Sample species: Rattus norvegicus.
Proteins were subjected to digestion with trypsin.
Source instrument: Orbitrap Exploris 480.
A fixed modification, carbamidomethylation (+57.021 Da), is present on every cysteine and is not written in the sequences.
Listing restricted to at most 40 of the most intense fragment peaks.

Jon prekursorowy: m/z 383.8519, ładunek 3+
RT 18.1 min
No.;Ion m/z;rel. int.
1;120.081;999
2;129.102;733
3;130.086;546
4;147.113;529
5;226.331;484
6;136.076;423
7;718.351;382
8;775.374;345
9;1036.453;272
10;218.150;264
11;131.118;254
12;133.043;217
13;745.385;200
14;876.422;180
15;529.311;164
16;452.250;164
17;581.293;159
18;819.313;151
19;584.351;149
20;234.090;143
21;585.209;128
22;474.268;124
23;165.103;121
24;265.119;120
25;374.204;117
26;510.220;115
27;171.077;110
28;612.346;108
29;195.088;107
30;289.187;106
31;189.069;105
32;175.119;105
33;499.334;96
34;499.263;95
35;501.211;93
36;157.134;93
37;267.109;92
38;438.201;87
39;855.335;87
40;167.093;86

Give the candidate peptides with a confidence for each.
1. LCTGHEYAAK [99%]

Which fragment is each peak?
ion	m/z
y1-H2O	129.10
y1-NH3	130.09
immonium C(cam)	133.04
immonium Y	136.08
y1	147.11
y2	218.15
y3	289.19
y4	452.25
int HEYA	501.21
y9-NH3²⁺	510.22
y5	581.29
y6	718.35
y7	775.37
y8	876.42
y9	1036.45

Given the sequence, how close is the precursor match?
Expected m/z 383.8501; deviation +4.7 ppm.

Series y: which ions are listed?
y1, y2, y3, y4, y5, y6, y7, y8 and y9.